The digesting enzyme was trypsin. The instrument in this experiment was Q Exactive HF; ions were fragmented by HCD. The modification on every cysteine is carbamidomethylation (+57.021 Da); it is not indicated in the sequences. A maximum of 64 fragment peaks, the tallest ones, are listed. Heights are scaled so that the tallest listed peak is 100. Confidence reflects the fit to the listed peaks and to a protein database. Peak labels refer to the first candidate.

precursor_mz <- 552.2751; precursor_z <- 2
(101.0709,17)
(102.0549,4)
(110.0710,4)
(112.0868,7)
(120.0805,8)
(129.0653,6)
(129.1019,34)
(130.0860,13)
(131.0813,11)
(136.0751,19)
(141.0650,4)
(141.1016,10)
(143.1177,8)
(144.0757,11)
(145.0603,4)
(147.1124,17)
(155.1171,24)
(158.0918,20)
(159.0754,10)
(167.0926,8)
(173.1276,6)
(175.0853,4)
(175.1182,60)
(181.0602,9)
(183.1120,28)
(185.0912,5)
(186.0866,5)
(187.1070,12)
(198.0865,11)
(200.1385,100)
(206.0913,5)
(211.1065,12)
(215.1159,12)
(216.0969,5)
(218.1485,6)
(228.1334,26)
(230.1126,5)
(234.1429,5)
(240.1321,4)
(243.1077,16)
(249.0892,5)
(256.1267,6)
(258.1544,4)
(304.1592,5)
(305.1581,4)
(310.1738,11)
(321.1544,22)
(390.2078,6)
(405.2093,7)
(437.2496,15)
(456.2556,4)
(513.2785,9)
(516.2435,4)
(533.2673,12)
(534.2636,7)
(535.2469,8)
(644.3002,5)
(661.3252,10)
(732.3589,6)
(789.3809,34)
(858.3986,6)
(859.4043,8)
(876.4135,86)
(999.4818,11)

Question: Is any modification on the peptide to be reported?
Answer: No, none to report.

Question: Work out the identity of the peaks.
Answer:
175.1182: y1 +R
304.1592: y2 +E
405.2093: y3 +T
533.2673: y4 +Q
661.3252: y5 +Q
732.3589: y6 +A
789.3809: y7 +G
876.4135: y8 +S
228.1334: b2 +NL
158.0918: y1-NH3
516.2435: y4-NH3
644.3002: y5-NH3
858.3986: y8-H2O
211.1065: b2-NH3
200.1385: a2
129.0653: internal GA
145.0603: internal SG
198.0865: internal SGA-H2O
216.0969: internal SGA
230.1126: internal QT
101.0709: imm. Q
102.0549: imm. E
112.0868: imm. R-NH3

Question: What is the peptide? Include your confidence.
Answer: NLSGAQQTER (99%)

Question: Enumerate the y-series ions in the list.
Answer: y1, y2, y3, y4, y5, y6, y7 and y8.

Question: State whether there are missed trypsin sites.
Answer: Missed sites: 0.

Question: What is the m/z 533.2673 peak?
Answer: The ion y4 accounts for m/z 533.2673: the last 4 residues (QTER), charge 1+.